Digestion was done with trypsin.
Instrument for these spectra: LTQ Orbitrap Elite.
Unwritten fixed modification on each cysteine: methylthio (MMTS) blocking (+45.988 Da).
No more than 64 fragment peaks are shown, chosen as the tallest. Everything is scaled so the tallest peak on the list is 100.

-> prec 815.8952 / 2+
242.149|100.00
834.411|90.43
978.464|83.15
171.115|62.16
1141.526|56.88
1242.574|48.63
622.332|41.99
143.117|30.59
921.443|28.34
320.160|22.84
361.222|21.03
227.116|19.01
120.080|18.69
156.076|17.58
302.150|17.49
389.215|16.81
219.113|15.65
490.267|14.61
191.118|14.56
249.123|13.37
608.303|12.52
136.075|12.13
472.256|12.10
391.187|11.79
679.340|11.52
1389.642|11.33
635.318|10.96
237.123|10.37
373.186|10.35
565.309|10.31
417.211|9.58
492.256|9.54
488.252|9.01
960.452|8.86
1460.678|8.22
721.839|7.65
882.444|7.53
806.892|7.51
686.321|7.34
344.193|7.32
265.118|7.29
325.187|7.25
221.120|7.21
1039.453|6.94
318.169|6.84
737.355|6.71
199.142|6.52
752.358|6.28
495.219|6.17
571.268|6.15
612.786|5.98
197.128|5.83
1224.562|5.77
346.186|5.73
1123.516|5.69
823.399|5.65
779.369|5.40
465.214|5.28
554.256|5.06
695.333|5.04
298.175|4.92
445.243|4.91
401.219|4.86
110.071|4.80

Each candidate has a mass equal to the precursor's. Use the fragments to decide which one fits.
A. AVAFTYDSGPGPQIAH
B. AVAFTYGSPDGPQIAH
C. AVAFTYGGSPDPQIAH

Option B.

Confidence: 99%
Assignments:
ion	m/z
imm H	110.071
imm F	120.080
imm Y	136.075
a2	143.117
y1	156.076
b2	171.115
internal AF-CO	191.118
internal AF	219.113
y2	227.116
internal TY-CO	237.123
b3	242.149
internal FT	249.123
internal TY	265.118
internal AFT-H2O	302.150
internal AFT	320.160
a4	361.222
b4	389.215
b5-H2O	472.256
b5	490.267
internal PDGPQ	495.219
y5	565.309
y11^2+	571.268
internal PDGPQI	608.303
y12-H2O^2+	612.786
y6	622.332
b6-H2O	635.318
y13-H2O^2+	686.321
y13^2+	695.333
y14-H2O^2+	721.839
y7	737.355
b8-H2O	779.369
precursor-H2O^2+	806.892
y8	834.411
y9	921.443
y10-H2O	960.452
y10	978.464
y11-H2O	1123.516
y11	1141.526
y12-H2O	1224.562
y12	1242.574
y13	1389.642
y14	1460.678